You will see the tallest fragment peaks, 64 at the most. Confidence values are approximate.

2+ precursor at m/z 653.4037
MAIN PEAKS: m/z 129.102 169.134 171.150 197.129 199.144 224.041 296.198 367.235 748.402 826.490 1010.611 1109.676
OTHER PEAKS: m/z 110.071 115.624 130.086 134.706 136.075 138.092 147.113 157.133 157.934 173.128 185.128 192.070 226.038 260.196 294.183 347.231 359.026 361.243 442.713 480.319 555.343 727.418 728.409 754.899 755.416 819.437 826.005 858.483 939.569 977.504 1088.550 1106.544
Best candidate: PVVAIVGRPNVGK, 99%
Mods: none
Elemental formula: C59H104N18O15
Error: -0.0 ppm
Intensity explained: 66%
Backbone bonds with an ion: 6 of 12
Stretches of unproven order: P1-V2, G7-G12
Annotated peaks:
y1: 147.113
y7: 727.418
y8: 826.490
y9: 939.569
y10: 1010.611
y11: 1109.676
y11 2+: 555.343
b2: 197.129
b3: 296.198
b4: 367.235
b5: 480.319
y1-H2O: 129.102
y1-NH3: 130.086
a2: 169.134
internal AI-CO: 157.133
internal VV-CO: 171.150
internal AI: 185.128
internal VV: 199.144

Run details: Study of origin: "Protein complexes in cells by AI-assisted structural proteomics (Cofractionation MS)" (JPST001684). The specimen is from Bacillus subtilis subsp. subtilis str. 168. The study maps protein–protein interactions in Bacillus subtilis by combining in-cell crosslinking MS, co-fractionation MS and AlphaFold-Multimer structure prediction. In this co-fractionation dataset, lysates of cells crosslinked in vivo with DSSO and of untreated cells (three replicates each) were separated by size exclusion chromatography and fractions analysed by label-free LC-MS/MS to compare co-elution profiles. B. subtilis 168 cells crosslinked in cell with DSSO or untreated, lysed, native size-exclusion co-fractionation, trypsin digestion, C18 cleanup; label-free LC-MS/MS on Q Exactive HF with Ultimate 3000, 90 min gradient; MaxQuant peak lists. Sample details: strain: 168. The proteins underwent trypsin digestion.